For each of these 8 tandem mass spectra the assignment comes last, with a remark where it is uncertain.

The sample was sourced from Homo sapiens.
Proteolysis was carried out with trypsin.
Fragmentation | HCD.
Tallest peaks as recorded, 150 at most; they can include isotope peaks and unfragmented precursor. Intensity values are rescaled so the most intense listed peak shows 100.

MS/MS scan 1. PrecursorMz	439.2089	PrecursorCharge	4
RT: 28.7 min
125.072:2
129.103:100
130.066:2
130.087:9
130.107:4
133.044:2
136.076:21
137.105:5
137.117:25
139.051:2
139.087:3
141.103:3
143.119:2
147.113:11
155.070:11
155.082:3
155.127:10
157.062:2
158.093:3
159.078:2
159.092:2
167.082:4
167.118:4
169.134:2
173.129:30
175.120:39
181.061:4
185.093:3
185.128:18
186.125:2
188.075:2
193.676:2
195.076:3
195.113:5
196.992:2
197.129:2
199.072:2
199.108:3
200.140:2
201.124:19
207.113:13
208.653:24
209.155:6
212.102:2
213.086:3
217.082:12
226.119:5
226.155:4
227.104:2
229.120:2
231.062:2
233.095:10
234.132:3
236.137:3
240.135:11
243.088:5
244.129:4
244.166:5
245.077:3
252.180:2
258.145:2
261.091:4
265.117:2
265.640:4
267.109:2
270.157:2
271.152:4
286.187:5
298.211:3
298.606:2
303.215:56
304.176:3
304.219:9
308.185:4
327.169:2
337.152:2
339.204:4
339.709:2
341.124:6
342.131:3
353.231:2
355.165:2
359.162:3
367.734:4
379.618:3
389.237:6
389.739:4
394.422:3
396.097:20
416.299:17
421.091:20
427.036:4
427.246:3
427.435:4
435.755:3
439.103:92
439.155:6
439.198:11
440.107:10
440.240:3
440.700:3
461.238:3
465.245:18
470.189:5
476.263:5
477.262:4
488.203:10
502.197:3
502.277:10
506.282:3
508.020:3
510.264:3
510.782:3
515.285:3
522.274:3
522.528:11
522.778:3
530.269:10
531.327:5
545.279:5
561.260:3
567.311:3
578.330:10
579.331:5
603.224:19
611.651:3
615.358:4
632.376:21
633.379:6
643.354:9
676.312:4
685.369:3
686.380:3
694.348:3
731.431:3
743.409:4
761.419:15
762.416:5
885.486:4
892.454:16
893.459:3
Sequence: DEKDDMKMETDIKR 99%
Modifications: none; Error: +2.4 ppm; Intensity explained: 26%; Taxon: Homo sapiens
Assignments:
ion	m/z
y1	175.120
y2	303.215
y3	416.299
y3++	208.653
y4	531.327
y5	632.376
y6	761.419
y7	892.454
y8++	510.782
b2	245.077
b4	488.203
b5	603.224
y1-NH3	158.093
y2-NH3	286.187
y3-NH3++	200.140
y6-H2O	743.409
b3-H2O	355.165
b4-H2O	470.189
a2	217.082
y3++ 13C	209.155
y2 13C	304.219
y5 13C	633.379
y6 13C	762.416
y7 13C	893.459

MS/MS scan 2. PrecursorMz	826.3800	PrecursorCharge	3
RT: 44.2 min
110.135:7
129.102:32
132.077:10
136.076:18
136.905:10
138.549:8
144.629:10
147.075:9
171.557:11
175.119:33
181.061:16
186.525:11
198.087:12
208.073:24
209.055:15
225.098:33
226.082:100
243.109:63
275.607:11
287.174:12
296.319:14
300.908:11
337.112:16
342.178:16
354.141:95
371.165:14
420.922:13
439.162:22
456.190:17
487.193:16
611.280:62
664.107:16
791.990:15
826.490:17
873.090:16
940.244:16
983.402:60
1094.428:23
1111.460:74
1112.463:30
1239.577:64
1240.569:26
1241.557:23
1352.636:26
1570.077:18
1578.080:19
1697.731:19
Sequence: QNQFYDTQVIKQENESGYER selected as M+1 45%; or QNQFYDTQ[+0.9840]VIKQENESGYER 40%
Taxon: Homo sapiens
Assignments, assuming the first:
ion	m/z
y1	175.119
y5	611.280
y8	983.402
y9	1111.460
y10	1239.577
y11	1352.636
b2	243.109
b3	371.165
y9-NH3	1094.428
b2-H2O	225.098
b2-NH3	226.082
b3-NH3	354.141
immonium Y	136.076
y9 13C	1112.463

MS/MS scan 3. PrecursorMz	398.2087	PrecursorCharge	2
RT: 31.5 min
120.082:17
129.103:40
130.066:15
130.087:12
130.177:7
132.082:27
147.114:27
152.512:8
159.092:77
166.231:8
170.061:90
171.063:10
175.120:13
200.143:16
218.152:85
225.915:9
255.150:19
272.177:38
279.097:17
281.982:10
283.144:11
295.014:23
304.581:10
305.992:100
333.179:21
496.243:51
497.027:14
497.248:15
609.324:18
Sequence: WLYDAK 99%
Modifications: none; Error: +8.2 ppm; Intensity explained: 52%; Taxon: Homo sapiens
Assignments:
ion	m/z
y1	147.114
y2	218.152
y3	333.179
y4	496.243
y5	609.324
y1-H2O	129.103
y1-NH3	130.087
y2-H2O	200.143
a2	272.177
int. YD	279.097
immonium W	159.092
y4 13C	497.248

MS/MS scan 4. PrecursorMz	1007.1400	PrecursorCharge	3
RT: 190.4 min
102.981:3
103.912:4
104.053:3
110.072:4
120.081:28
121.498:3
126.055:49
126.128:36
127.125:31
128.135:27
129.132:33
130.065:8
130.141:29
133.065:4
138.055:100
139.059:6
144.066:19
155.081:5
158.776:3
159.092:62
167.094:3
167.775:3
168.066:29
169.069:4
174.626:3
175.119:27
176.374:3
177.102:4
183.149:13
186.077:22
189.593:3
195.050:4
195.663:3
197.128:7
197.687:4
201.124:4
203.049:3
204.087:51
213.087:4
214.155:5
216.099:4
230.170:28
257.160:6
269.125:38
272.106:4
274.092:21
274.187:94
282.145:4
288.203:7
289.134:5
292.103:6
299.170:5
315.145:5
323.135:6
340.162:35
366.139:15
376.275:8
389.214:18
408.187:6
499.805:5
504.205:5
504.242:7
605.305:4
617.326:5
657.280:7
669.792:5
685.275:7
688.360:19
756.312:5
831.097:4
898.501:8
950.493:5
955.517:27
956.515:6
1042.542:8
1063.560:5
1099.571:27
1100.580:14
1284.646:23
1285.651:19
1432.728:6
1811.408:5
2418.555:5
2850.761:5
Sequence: QLGC[+57.0215]GWAMSAPGNAWFGQGSGPIALDDVR selected as M+1 90%
Modifications: carbamidomethylation on C4; Intensity explained: 42%; Taxon: Homo sapiens
Assignments:
ion	m/z
y1	175.119
y2	274.187
y3	389.214
y4	504.242
y5	617.326
y6	688.360
y8	898.501
y9	955.517
y10	1042.542
y11	1099.571
y13	1284.646
b3	299.170
y2-NH3	257.160
y12-H2O++	605.305
b3-NH3	282.145
b6-NH3	685.275
b7-NH3	756.312
a2	214.155
int. PGN	269.125
int. GWA	315.145
int. APGN	340.162
immonium M	104.053
immonium F	120.081
immonium W	159.092
y9 13C	956.515
y11 13C	1100.580
y13 13C	1285.651

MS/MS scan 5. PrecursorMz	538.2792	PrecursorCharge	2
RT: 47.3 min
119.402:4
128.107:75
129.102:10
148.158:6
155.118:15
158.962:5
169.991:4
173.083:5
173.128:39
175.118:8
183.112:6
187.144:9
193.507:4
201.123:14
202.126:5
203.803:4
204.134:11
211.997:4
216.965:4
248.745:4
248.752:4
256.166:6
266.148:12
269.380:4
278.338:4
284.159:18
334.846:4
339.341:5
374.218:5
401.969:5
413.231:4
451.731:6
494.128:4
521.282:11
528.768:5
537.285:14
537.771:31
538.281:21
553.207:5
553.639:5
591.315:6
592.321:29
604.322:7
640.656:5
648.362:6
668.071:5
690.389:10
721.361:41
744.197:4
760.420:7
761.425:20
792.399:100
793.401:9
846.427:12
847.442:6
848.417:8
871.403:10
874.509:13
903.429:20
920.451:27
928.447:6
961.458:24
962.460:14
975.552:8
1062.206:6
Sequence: [+42.0106]-LQAEAFQAR 99%
Modifications: acetylation on the N-terminus; Error: -1.8 ppm; Intensity explained: 48%; Taxon: Homo sapiens
Assignments:
ion	m/z
y1	175.118
y3	374.218
y4	521.282
y5	592.321
y6	721.361
y7	792.399
y8	920.451
b2	284.159
y8-NH3	903.429
y8-H2O++	451.731
b2-H2O	266.148
a1	128.107
a2	256.166
p++	538.281
y7 13C	793.401

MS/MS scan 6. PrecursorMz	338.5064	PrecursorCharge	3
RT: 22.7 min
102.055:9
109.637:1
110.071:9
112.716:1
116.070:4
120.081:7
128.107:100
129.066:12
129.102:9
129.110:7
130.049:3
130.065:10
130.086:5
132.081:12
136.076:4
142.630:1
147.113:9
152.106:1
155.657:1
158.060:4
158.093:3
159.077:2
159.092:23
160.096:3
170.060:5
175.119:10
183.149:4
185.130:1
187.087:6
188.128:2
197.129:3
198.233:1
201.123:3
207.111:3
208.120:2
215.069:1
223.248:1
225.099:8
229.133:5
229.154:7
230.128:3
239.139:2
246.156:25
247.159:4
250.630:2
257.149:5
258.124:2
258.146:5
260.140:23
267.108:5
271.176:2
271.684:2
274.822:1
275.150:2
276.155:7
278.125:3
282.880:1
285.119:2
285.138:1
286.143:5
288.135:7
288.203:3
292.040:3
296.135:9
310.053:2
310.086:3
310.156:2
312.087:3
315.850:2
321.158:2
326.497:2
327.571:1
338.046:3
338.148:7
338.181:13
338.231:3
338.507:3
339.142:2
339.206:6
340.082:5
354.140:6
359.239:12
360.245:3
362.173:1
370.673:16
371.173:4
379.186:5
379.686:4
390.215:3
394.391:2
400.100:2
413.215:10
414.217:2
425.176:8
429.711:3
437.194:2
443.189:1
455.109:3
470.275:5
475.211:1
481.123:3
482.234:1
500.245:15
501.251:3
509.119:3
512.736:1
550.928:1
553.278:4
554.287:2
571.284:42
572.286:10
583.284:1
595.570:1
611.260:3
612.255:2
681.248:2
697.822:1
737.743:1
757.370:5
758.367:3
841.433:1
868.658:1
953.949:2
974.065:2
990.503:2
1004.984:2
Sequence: [+42.0106]-LTWASHEK 99%
Modifications: acetylation on the N-terminus; Error: -0.4 ppm; Intensity explained: 60%; Taxon: Homo sapiens
Assignments:
ion	m/z
y1	147.113
y2	276.155
y3	413.215
y3++	207.111
y4	500.245
y4++	250.630
y5	571.284
y5++	286.143
y6	757.370
y6++	379.186
y7++	429.711
b2	257.149
y1-H2O	129.102
y1-NH3	130.086
y2-H2O	258.146
y4-H2O	482.234
y5-H2O	553.278
y6-NH3++	370.673
b2-H2O	239.139
b5-H2O	583.284
a1	128.107
a2	229.154
p+++	338.507
int. AS	159.077
int. SH	225.099
int. WA-CO	230.128
int. WA	258.124
int. TW-CO	260.140
int. HE	267.108
int. ASH-H2O	278.125
int. TW	288.135
int. ASH	296.135
int. SHE	354.140
int. ASHE	425.176
immonium E	102.055
immonium H	110.071
immonium W	159.092
a1 13C	129.110
immonium W 13C	160.096
y6-NH3++ 13C	371.173
y6++ 13C	379.686
y3 13C	414.217
y4 13C	501.251
y5 13C	572.286
y6 13C	758.367

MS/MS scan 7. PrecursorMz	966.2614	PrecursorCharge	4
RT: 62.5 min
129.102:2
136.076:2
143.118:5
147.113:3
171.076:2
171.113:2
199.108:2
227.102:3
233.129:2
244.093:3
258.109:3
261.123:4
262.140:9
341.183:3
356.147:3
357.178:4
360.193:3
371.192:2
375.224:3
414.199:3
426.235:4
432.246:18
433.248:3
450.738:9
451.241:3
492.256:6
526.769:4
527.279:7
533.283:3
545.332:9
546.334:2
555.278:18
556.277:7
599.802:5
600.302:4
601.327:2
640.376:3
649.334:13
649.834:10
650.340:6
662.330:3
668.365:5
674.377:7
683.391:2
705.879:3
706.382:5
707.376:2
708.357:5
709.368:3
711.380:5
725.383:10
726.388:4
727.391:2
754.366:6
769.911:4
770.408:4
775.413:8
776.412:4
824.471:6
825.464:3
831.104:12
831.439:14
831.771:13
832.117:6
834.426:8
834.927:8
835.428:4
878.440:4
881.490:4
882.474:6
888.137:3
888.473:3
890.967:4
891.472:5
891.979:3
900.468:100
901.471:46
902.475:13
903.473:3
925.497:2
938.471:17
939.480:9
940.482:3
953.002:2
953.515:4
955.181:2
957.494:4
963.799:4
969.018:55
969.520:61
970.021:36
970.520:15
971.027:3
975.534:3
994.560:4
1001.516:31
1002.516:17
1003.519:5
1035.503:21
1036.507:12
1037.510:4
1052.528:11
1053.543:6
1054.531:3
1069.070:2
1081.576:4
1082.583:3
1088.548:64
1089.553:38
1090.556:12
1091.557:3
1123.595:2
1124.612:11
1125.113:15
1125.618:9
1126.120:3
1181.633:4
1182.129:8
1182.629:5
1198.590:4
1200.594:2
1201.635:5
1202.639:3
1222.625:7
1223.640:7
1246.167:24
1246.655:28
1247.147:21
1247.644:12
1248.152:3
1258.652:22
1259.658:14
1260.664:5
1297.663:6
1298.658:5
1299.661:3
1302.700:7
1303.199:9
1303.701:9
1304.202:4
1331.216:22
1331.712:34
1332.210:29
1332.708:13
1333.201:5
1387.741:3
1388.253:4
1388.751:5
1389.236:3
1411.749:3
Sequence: [+42.0106]-AGPHKEIYPYVIQELRPTLNELGISTPEELGLDK 99%
Modifications: acetylation on the N-terminus; Error: -0.9 ppm; Intensity explained: 80%; Taxon: Homo sapiens
Assignments:
ion	m/z
y1	147.113
y2	262.140
y3	375.224
y4	432.246
y5	545.332
y6	674.377
y8	900.468
y8++	450.738
y9	1001.516
y10	1088.548
y11	1201.635
y11++	601.327
y12	1258.652
y26+++	975.534
b2	171.076
b5	533.283
b6	662.330
b7	775.413
b8	938.471
b10	1198.590
b10++	599.802
b11	1297.663
b11++	649.334
b12++	705.879
b13++	769.911
b14++	834.426
b15++	890.967
b16++	969.018
b19++	1124.612
b20++	1181.633
b21++	1246.167
b21+++	831.104
b22++	1302.700
b23++	1331.216
b24++	1387.741
b24+++	925.497
y1-H2O	129.102
y9-H2O++	492.256
int. LG-CO	143.118
int. LG	171.113
int. PT	199.108
int. PE	227.102
int. YP-CO	233.129
int. NE	244.093
int. QE	258.109
int. YP	261.123
int. PEE	356.147
int. LNE	357.178
int. PYV	360.193
int. IQE	371.192
int. NELG	414.199
int. PTLN	426.235
int. PTLNE	555.278
int. PTLNEL	668.365
immonium Y	136.076
y4 13C	433.248
y8++ 13C	451.241
y5 13C	546.334
int. PTLNE 13C	556.277
b10++ 13C	600.302
b11++ 13C	649.834
b11++ 13C2	650.340
b12++ 13C	706.382
b13++ 13C	770.408
b7 13C	776.412
b21+++ 13C	831.439
b21+++ 13C2	831.771
b14++ 13C	834.927
b14++ 13C2	835.428
b15++ 13C	891.472
b15++ 13C2	891.979
y8 13C	901.471
y8 13C2	902.475
y8 13C3	903.473
b8 13C	939.480
b8 13C2	940.482
b16++ 13C	969.520
b16++ 13C2	970.021
b16++ 13C3	970.520
y9 13C	1002.516
y9 13C2	1003.519
y10 13C	1089.553
y10 13C2	1090.556
y10 13C3	1091.557
b19++ 13C	1125.113
b19++ 13C2	1125.618
b19++ 13C3	1126.120
b20++ 13C	1182.129
b20++ 13C2	1182.629
y11 13C	1202.639
y12 13C	1259.658
y12 13C2	1260.664
b11 13C	1298.658
b11 13C2	1299.661
b22++ 13C	1303.199
b22++ 13C2	1303.701
b22++ 13C3	1304.202
b23++ 13C	1331.712
b23++ 13C2	1332.210
b23++ 13C3	1332.708
b24++ 13C	1388.253
b24++ 13C2	1388.751

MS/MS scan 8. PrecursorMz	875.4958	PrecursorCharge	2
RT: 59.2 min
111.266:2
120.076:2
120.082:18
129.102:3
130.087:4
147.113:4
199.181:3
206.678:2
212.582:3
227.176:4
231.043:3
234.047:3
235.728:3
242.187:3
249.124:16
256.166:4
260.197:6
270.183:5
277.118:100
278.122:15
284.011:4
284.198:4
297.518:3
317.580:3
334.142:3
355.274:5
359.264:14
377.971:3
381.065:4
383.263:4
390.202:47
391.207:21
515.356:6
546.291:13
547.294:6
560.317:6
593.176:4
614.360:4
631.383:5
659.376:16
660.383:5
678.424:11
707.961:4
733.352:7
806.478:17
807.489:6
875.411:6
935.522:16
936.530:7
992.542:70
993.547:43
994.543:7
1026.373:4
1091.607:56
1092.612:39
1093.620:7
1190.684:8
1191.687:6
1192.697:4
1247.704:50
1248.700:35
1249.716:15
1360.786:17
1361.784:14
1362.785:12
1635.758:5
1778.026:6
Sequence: FEILGVVGEGAYGVVLK 99%
Modifications: none; Error: +3.3 ppm; Intensity explained: 85%; Taxon: Homo sapiens
Assignments:
ion	m/z
y1	147.113
y2	260.197
y3	359.264
y5	515.356
y6	678.424
y8	806.478
y9	935.522
y10	992.542
y11	1091.607
y12	1190.684
y13	1247.704
y14	1360.786
b2	277.118
b3	390.202
b6	659.376
y1-H2O	129.102
y1-NH3	130.087
y2-H2O	242.187
a2	249.124
a6	631.383
int. IL-CO	199.181
int. IL	227.176
int. GVV	256.166
int. LGV	270.183
int. ILG	284.198
int. ILGV	383.263
immonium F	120.082
b2 13C	278.122
b3 13C	391.207
b6 13C	660.383
y9 13C	936.530
y10 13C	993.547
y10 13C2	994.543
y11 13C	1092.612
y11 13C2	1093.620
y12 13C	1191.687
y12 13C2	1192.697
y13 13C	1248.700
y14 13C	1361.784
y14 13C2	1362.785